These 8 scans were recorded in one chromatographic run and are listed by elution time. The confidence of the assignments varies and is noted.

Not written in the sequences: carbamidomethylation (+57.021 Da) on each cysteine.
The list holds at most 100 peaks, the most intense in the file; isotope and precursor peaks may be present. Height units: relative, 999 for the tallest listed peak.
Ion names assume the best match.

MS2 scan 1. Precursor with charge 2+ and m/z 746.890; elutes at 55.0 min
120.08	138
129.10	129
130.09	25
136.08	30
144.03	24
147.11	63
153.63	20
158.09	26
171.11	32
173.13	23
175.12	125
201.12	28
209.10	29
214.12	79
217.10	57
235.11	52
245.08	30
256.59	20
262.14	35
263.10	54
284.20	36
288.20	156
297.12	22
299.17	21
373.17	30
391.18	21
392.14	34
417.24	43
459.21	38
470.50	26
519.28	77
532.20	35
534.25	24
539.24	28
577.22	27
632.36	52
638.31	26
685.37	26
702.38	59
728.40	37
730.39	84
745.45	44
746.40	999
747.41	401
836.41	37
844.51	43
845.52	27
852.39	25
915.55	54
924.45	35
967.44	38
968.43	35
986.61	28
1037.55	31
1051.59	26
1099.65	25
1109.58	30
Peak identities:
| m/z | ion |
|---|---|
| 147.11 | y1 |
| 262.14 | y2 |
| 391.18 | y3 |
| 519.28 | y4 |
| 632.36 | y5 |
| 844.51 | y7 |
| 915.55 | y8 |
| 263.10 | b2 |
| 392.14 | b3 |
| 577.22 | b5 |
| 129.10 | y1-H2O |
| 130.09 | y1-NH3 |
| 373.17 | y3-H2O |
| 235.11 | a2 |
| 284.20 | int AVI |
| 120.08 | immonium F |
Peptide: FDENAAVIIKEDK picked at isotope +1
P(correct): 99%
Share of listed intensity explained: 23%
Residues whose order the peaks leave open: F1-D2, N4-A5, V7-I8

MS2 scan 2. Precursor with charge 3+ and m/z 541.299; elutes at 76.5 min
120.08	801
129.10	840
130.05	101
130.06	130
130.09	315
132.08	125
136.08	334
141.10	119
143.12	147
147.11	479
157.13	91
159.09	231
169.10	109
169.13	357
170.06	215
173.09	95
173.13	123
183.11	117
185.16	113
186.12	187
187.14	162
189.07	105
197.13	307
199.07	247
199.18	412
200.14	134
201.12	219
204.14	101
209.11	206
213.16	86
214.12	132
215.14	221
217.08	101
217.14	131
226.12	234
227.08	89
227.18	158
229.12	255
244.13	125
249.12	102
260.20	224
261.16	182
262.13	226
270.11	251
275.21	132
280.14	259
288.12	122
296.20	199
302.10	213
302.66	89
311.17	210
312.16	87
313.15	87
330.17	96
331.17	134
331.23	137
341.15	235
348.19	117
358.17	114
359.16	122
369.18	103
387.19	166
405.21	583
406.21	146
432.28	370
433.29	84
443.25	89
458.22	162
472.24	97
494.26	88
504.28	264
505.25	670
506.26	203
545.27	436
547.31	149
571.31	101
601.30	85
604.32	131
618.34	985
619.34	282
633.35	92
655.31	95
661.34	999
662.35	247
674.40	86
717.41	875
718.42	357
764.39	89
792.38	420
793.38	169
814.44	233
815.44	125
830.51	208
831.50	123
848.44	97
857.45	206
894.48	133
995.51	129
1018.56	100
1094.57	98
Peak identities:
| m/z | ion |
|---|---|
| 147.11 | y1 |
| 260.20 | y2 |
| 331.23 | y3 |
| 432.28 | y4 |
| 547.31 | y5 |
| 717.41 | y7 |
| 1018.56 | y10 |
| 280.14 | b3 |
| 505.25 | b6 |
| 604.32 | b7 |
| 302.66 | b7++ |
| 661.34 | b8 |
| 331.17 | b8++ |
| 792.38 | b9 |
| 129.10 | y1-H2O |
| 130.09 | y1-NH3 |
| 262.13 | b3-H2O |
| 633.35 | a8 |
| 764.39 | a9 |
| 214.12 | int GVG |
| 226.12 | int PAG |
| 270.11 | int ADT-H2O |
| 288.12 | int ADT |
| 311.17 | int AAPA |
| 359.16 | int ADTA |
| 433.29 | y4 13C |
| 506.26 | b6 13C |
| 662.35 | b8 13C |
| 718.42 | y7 13C |
| 793.38 | b9 13C |
Peptide: HAAPAGVGMIVADTALK
P(correct): 99%
Share of listed intensity explained: 40%
Residues whose order the peaks leave open: H1-A3, P4-G6, V11-A12

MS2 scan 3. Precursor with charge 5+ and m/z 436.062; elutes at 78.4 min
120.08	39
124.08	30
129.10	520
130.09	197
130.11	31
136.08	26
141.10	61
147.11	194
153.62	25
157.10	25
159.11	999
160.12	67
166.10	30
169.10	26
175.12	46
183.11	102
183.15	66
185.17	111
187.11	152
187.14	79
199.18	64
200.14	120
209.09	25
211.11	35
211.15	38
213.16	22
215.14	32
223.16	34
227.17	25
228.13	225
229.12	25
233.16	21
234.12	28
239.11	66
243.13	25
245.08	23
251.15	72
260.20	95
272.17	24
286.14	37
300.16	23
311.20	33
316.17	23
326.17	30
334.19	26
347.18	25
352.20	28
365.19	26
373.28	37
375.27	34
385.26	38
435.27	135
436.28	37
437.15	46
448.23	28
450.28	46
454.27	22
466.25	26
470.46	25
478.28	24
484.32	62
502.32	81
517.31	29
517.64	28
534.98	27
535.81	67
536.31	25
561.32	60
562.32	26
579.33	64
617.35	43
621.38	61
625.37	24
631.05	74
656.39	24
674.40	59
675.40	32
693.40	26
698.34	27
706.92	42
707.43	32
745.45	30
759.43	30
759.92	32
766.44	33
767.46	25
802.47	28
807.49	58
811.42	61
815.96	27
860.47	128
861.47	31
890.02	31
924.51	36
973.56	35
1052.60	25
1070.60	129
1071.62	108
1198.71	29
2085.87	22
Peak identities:
| m/z | ion |
|---|---|
| 147.11 | y1 |
| 260.20 | y2 |
| 373.28 | y3 |
| 187.14 | y3++ |
| 502.32 | y4 |
| 617.35 | y5 |
| 745.45 | y6 |
| 860.47 | y7 |
| 973.56 | y8 |
| 1070.60 | y9 |
| 535.81 | y9++ |
| 1198.71 | y10 |
| 656.39 | y11++ |
| 706.92 | y12++ |
| 517.31 | y13+++ |
| 187.11 | b2 |
| 129.10 | y1-H2O |
| 130.09 | y1-NH3 |
| 478.28 | y8-H2O++ |
| 1052.60 | y9-H2O |
| 766.44 | y13-H2O++ |
| 169.10 | b2-H2O |
| 159.11 | a2 |
| 183.15 | int PI-CO |
| 185.17 | int VL-CO |
| 199.18 | int II-CO |
| 200.14 | int LN-CO |
| 211.15 | int PI |
| 213.16 | int VL |
| 215.14 | int TI |
| 223.16 | int IH-CO |
| 227.17 | int II |
| 228.13 | int LN |
| 229.12 | int ID |
| 239.11 | int HT |
| 243.13 | int EI |
| 245.08 | int DE |
| 251.15 | int IH |
| 326.17 | int PID |
| 334.19 | int IHT-H2O |
| 352.20 | int IHT |
| 365.19 | int NIH |
| 454.27 | int KPID |
| 466.25 | int NIHT |
| 698.34 | int PIDKDE |
| 130.11 | y1-H2O 13C |
| 160.12 | a2 13C |
| 517.64 | y13+++ 13C |
| 536.31 | y9++ 13C |
| 707.43 | y12++ 13C |
| 861.47 | y7 13C |
Peptide: VSVLNIHTIKPIDKDEIIK picked at isotope +1
P(correct): 98%
Share of listed intensity explained: 68%
Residues whose order the peaks leave open: V1-S2, V3-I6

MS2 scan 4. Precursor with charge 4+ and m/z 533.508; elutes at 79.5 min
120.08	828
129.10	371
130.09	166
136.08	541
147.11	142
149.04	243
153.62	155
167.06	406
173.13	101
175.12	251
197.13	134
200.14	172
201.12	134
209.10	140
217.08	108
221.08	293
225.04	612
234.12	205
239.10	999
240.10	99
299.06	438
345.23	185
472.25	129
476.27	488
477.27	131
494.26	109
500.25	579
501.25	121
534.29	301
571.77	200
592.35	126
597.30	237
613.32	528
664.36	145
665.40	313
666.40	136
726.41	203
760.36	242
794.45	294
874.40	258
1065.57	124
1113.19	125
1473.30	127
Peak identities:
| m/z | ion |
|---|---|
| 175.12 | y1 |
| 345.23 | y3 |
| 476.27 | y4 |
| 613.32 | y5 |
| 726.41 | y6 |
| 571.77 | y10++ |
| 500.25 | b4 |
| 597.30 | b5 |
| 760.36 | b6 |
| 874.40 | b7 |
| 494.26 | b8++ |
| 472.25 | a4 |
| 136.08 | immonium Y |
| 477.27 | y4 13C |
| 501.25 | b4 13C |
Peptide: DRVEPYNLGDN[Deamidated]EIHMAVR picked at isotope +2
P(correct): 90%
Share of listed intensity explained: 36%
Residues whose order the peaks leave open: D1-E4, G9-E12, A16-V17

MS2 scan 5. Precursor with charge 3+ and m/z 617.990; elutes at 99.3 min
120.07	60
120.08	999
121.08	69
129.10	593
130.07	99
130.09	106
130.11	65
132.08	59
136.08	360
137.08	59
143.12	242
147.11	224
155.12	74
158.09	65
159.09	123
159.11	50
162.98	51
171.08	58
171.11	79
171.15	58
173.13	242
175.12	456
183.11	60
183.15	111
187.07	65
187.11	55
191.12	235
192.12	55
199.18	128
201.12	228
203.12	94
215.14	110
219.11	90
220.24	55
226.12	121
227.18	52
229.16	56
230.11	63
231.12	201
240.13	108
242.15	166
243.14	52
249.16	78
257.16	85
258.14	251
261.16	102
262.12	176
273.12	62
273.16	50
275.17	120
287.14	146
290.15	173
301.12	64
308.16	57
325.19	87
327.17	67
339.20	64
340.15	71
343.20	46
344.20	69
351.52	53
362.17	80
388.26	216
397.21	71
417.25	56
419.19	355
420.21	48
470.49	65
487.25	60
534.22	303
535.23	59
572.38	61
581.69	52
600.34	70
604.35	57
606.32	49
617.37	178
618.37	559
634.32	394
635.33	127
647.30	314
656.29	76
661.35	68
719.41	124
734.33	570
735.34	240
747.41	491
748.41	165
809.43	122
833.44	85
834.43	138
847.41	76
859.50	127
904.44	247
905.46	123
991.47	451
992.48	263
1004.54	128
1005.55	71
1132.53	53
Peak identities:
| m/z | ion |
|---|---|
| 175.12 | y1 |
| 290.15 | y2 |
| 419.19 | y3 |
| 534.22 | y4 |
| 647.30 | y5 |
| 734.33 | y6 |
| 847.41 | y7 |
| 904.44 | y8 |
| 991.47 | y9 |
| 273.16 | b3 |
| 634.32 | b6 |
| 747.41 | b7 |
| 1004.54 | b10 |
| 158.09 | y1-NH3 |
| 273.12 | y2-NH3 |
| 606.32 | a6 |
| 719.41 | a7 |
| 240.13 | int ISG-H2O |
| 258.14 | int ISG |
| 362.17 | int FDV |
| 120.08 | immonium F |
| 121.08 | immonium F 13C |
| 635.33 | b6 13C |
| 735.34 | y6 13C |
| 748.41 | b7 13C |
| 992.48 | y9 13C |
| 1005.55 | b10 13C |
Peptide: SGKFDVIISGLSIDEDR picked at isotope +1
P(correct): 99%
Share of listed intensity explained: 45%
Residues whose order the peaks leave open: S1-K3, F4-V6

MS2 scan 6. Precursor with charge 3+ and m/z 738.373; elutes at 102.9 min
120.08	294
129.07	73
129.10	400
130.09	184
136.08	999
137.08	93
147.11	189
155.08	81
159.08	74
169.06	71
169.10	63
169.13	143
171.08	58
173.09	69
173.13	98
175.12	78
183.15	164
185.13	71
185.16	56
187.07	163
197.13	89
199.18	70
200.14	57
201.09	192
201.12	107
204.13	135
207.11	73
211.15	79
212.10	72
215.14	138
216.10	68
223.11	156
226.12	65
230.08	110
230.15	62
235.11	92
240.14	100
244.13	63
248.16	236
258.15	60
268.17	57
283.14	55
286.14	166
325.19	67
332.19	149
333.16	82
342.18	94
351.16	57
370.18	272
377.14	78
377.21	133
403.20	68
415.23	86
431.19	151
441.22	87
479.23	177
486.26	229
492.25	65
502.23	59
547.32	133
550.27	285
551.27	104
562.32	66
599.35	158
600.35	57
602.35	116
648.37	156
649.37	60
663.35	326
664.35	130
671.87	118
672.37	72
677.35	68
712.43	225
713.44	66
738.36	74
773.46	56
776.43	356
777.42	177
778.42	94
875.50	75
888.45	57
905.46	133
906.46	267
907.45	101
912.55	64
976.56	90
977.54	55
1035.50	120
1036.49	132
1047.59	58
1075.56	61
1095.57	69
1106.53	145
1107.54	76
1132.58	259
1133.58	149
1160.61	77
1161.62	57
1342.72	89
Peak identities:
| m/z | ion |
|---|---|
| 147.11 | y1 |
| 204.13 | y2 |
| 332.19 | y4 |
| 479.23 | y5 |
| 550.27 | y6 |
| 663.35 | y7 |
| 776.43 | y8 |
| 875.50 | y9 |
| 976.56 | y10 |
| 1047.59 | y11 |
| 187.07 | b2 |
| 286.14 | b3 |
| 129.10 | y1-H2O |
| 130.09 | y1-NH3 |
| 415.23 | y5-CH4SO |
| 486.26 | y6-CH4SO |
| 599.35 | y7-CH4SO |
| 712.43 | y8-CH4SO |
| 169.06 | b2-H2O |
| 431.19 | b4-H2O |
| 502.23 | b5-H2O |
| 159.08 | a2 |
| 258.15 | a3 |
| 226.12 | int AAT-H2O |
| 230.08 | int GGD |
| 244.13 | int AAT |
| 136.08 | immonium Y |
| 137.08 | immonium Y 13C |
| 551.27 | y6 13C |
| 600.35 | y7-CH4SO 13C |
| 664.35 | y7 13C |
| 713.44 | y8-CH4SO 13C |
Peptide: EGVYAGGDSVTGAATVILAM[Oxidation]GAGK picked at isotope +2
P(correct): 99%
Share of listed intensity explained: 44%
Residues whose order the peaks leave open: E1-G2, Y4-A13, G21-A22

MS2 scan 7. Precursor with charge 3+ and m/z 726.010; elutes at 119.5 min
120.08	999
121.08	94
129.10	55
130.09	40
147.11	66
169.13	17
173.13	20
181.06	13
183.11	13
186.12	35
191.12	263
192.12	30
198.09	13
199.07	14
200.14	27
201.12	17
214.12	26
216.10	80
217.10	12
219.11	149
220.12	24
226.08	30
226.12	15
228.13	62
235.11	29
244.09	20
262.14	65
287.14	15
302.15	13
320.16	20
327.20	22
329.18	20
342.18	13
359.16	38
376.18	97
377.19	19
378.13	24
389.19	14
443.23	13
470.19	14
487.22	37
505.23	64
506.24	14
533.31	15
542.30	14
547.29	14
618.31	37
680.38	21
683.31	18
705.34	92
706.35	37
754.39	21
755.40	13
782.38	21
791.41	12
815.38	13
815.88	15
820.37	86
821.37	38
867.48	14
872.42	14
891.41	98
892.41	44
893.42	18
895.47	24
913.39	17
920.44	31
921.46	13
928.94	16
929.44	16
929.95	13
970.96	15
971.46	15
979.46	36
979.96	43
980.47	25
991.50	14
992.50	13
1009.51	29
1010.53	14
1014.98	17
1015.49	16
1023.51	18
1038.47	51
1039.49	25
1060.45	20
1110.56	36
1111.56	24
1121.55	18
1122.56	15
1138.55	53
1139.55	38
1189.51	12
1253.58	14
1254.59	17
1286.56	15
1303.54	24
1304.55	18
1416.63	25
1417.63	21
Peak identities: none made
Peptide: no peptide assigned

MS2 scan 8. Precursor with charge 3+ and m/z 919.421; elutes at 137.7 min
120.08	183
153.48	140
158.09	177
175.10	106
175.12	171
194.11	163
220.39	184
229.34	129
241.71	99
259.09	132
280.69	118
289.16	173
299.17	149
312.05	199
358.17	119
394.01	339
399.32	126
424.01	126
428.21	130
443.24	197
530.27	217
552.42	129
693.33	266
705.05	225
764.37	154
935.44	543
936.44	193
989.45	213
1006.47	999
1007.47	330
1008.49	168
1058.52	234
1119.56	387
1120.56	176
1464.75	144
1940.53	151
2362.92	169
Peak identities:
| m/z | ion |
|---|---|
| 175.12 | y1 |
| 289.16 | y2 |
| 693.33 | y6 |
| 764.37 | y7 |
| 935.44 | y9 |
| 1006.47 | y10 |
| 1119.56 | y11 |
| 158.09 | y1-NH3 |
| 989.45 | y10-NH3 |
| 259.09 | int EE |
| 936.44 | y9 13C |
| 1007.47 | y10 13C |
| 1120.56 | y11 13C |
Peptide: GSEEMLNIMGELSNMIAGNASSVMNR picked at isotope +1
P(correct): 80%
Also possible: GSEEMLN[Deamidated]IMGELSNMIAGNASSVMNR, probability 5%

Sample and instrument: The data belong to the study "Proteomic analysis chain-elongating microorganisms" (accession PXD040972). The sample: organism: Clostridium kluyveri-dominated enrichment culture; material: cell pellet; medium: mineral medium. Digested with trypsin. Fragment spectra were generated by HCD and measured on Q Exactive.